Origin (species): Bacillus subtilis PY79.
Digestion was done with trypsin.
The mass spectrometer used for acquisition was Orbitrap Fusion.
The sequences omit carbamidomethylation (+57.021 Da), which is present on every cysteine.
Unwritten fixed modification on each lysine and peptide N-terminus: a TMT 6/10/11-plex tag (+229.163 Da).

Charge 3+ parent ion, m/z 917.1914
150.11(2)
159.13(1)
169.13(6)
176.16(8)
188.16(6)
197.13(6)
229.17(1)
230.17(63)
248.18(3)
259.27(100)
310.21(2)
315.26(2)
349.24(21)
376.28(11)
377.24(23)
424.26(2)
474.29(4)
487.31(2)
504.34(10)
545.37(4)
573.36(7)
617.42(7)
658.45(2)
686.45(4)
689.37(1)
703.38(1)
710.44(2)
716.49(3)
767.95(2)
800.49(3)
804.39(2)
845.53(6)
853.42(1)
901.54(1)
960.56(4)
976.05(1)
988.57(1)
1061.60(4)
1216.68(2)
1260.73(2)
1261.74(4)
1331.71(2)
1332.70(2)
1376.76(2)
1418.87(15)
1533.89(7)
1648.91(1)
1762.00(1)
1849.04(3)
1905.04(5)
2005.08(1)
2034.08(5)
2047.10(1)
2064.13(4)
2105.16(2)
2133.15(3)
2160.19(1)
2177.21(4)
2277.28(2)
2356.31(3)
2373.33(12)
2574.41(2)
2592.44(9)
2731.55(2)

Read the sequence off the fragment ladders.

A neutral mass of 2748.552 Da follows from the precursor at m/z 917.1914 with charge 3+.

From the C-terminus, the y series, with water plus one proton (19.018) as its origin:
y1 376.28: +357.26 = K(+229.16)
y2 504.34: +128.06 = Q
y3 617.42: +113.08 = L/I
y4 716.49: +99.07 = V
y5 845.53: +129.04 = E
y6 960.56: +115.03 = D
y7 1061.60: +101.04 = T
y8 1418.87: +357.27 = K(+229.16)
y9 1533.89: +115.02 = D
y10 1648.91: +115.02 = D
y11 1762.00: +113.09 = L/I
y12 1849.04: +87.04 = S
y14 2064.13: +215.09 = a gap that may be N + T, or Q + S (this step gives no order)
y15 2177.21: +113.08 = L/I
y17 2373.33: +196.12 = a gap that may be P + V (this step gives no order)
From the final y ion to the whole peptide (MH+): 376.23 = F with the terminal +229.16

b ladder, read from the N-terminal end, beginning with a proton (1.007):
b1 377.24: +376.23 = F with the terminal +229.16
b2 474.29: +97.05 = P
b3 573.36: +99.07 = V
b4 686.45: +113.09 = L/I
b5 800.49: +114.04 = N
b6 901.54: +101.05 = T
b7 988.57: +87.03 = S
b9 1216.68: +228.11 = a gap that may be D + L/I, or E + V, or M + P (this step gives no order)
b10 1331.71: +115.03 = D
b? 1905.04: +573.33 = a gap (residues unknown)
b? 2034.08: +129.04 = E
b? 2133.15: +99.07 = V
Between the last b ion and the whole peptide (MH+ - H2O): 598.40 = a gap (residues unknown)

FPVLNTSIDDKTDEVIQK matches; calculated mass 2748.552 Da. The steps do not tell L from I, so the letters chosen there are not shown by the ladders.

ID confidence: 99%
Annotated peaks: 376.28 y1, 504.34 y2, 617.42 y3, 716.49 y4, 845.53 y5, 960.56 y6, 1061.60 y7, 1418.87 y8, 1533.89 y9, 1648.91 y10, 1762.00 y11, 1849.04 y12, 2064.13 y14, 2177.21 y15, 2373.33 y17, 377.24 b1, 474.29 b2, 573.36 b3, 686.45 b4, 800.49 b5, 901.54 b6, 988.57 b7, 1216.68 b9, 1331.71 b10, 1905.04 b13, 2034.08 b14, 2133.15 b15, 487.31 y2-NH3, 2047.10 y14-NH3, 2160.19 y15-NH3, 349.24 a1, 545.37 a3, 658.45 a4, 2105.16 a15, 169.13 int. PV-CO, 197.13 int. PV, 310.21 int. PVL, 424.26 int. PVLN, 689.37 int. DDKT, 703.38 int. KTDE, 230.17 cleaved tag, 1332.70 b10 M+1